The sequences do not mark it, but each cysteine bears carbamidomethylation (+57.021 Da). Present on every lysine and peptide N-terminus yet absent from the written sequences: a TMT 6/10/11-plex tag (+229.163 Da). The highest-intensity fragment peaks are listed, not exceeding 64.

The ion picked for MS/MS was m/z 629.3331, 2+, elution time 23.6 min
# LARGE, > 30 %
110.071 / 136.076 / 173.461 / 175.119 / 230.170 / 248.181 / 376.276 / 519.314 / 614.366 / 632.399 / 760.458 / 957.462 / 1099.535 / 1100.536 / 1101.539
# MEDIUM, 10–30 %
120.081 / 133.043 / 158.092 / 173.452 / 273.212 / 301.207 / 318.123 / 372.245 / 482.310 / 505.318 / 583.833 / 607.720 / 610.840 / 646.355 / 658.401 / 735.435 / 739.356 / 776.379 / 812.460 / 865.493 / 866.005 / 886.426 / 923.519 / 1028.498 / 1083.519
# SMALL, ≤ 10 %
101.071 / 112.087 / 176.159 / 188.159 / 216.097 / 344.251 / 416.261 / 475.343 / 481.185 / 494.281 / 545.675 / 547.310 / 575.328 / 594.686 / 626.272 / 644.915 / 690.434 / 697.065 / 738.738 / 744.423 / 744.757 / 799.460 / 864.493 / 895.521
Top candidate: AAFLQYCR (99%)
PTMs: only the fixed ones
Formula: C54[13C]4H89N14[15N]O14S
Mass error: -1.8 ppm
Bond coverage: 7 of 7
Taxon: Homo sapiens
Neutral mass: 1256.652 Da
Stretches of unproven order: none
Fragment matches: 101.07 Q immonium, 112.09 R-17 immonium, 120.08 F immonium, 133.04 C(cam) immonium, 136.08 Y immonium, 158.09 y1-17, 175.12 y1, 230.17 whole tag, 273.21 a1, 301.21 b1, 318.12 y2-17, 344.25 a2, 372.25 b2, 481.19 y3-17, 519.31 b3, 626.27 y4, 632.40 b4, 739.36 y5, 760.46 b5, 886.43 y6, 895.52 a6, 923.52 b6, 957.46 y7

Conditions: organism=Homo sapiens. The protease here was trypsin. Peptides were fragmented with HCD and the spectra were recorded on Orbitrap Fusion.